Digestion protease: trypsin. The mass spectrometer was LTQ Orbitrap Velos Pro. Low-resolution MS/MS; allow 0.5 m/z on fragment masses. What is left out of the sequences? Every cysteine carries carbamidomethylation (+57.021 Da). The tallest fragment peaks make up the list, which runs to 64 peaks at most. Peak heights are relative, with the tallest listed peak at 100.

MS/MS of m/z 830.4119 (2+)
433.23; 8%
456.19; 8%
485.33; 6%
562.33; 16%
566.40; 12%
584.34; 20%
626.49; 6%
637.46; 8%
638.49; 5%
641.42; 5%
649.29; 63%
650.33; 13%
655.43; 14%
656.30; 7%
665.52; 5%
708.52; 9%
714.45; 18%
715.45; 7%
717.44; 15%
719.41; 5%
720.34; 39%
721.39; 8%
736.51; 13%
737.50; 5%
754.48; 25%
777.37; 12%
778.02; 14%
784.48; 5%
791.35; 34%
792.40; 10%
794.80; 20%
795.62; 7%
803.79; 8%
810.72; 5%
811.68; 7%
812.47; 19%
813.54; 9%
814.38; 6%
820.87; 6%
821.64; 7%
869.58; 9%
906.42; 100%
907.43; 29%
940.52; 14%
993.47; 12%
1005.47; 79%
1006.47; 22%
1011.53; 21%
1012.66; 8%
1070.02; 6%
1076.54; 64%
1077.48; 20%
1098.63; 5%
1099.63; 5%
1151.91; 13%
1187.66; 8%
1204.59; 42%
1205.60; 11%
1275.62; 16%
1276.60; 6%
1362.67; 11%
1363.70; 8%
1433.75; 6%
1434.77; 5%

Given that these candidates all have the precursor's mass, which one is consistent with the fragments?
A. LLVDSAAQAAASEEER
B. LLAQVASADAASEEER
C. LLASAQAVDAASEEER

Answer: C, LLASAQAVDAASEEER. Matched fragment ions of the b and y series: 12 for A, 14 for B and 22 for C.

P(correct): 0.99
Marked peaks:
433.23 → y(3)
562.33 → y(4)
649.29 → y(5)
720.34 → y(6)
791.35 → y(7)
906.42 → y(8)
1005.47 → y(9)
1076.54 → y(10)
1204.59 → y(11)
1275.62 → y(12)
1362.67 → y(13)
1433.75 → y(14)
717.44 → y(14)^2
456.19 → b(5)
584.34 → b(6)
655.43 → b(7)
754.48 → b(8)
869.58 → b(9)
940.52 → b(10)
1011.53 → b(11)
1098.63 → b(12)
708.52 → y(14)-H2O^2
566.40 → b(6)-H2O
637.46 → b(7)-H2O
736.51 → b(8)-H2O
993.47 → b(11)-H2O
821.64 → parent-H2O^2
650.33 → y(5)+i
656.30 → b(7)+i
721.39 → y(6)+i
792.40 → y(7)+i
907.43 → y(8)+i
1006.47 → y(9)+i
1012.66 → b(11)+i
1077.48 → y(10)+i
1205.60 → y(11)+i
1276.60 → y(12)+i
1363.70 → y(13)+i
1434.77 → y(14)+i